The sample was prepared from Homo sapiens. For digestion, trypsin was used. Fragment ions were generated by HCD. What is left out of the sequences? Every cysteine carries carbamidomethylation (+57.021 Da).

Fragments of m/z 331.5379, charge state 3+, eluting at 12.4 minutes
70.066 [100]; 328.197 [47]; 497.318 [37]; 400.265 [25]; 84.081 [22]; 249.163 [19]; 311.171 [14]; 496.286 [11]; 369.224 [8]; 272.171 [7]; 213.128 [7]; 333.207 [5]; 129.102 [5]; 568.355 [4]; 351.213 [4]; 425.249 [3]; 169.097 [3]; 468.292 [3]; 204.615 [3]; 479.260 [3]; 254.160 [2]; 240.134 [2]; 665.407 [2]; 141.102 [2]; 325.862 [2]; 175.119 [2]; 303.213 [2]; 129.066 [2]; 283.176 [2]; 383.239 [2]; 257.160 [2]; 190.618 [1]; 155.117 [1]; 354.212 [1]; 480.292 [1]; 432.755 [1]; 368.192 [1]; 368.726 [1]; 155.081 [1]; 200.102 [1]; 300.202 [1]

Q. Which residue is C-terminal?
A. Residue: lysine (K).

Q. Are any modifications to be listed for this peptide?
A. No, none.

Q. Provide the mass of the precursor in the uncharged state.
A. 991.592 Da, from (m/z − 1.00728) × 3.

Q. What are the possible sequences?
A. KGAAPAPPRK
Certainty: 99%

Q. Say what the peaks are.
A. 70.066 [imm P], 328.197 [b4], 497.318 [y4], 400.265 [y3], 84.081 [imm K-NH3], 249.163 [y4++], 311.171 [b4-NH3], 496.286 [b6], 213.128 [b5++], 333.207 [y6++], 129.102 [y1-H2O], 568.355 [y5], 351.213 [int(PPR)], 425.249 [b5], 169.097 [b2-NH3], 468.292 [a6], 204.615 [b5-NH3++], 479.260 [b6-NH3], 254.160 [int(PR)], 240.134 [b3-NH3], 665.407 [y6], 325.862 [parent-NH3+++], 303.213 [y2], 129.066 [int(GA)], 383.239 [y3-NH3], 257.160 [b3], 480.292 [y4-NH3], 432.755 [y9++], 368.726 [y7++], 200.102 [int(GAA)], 300.202 [a4]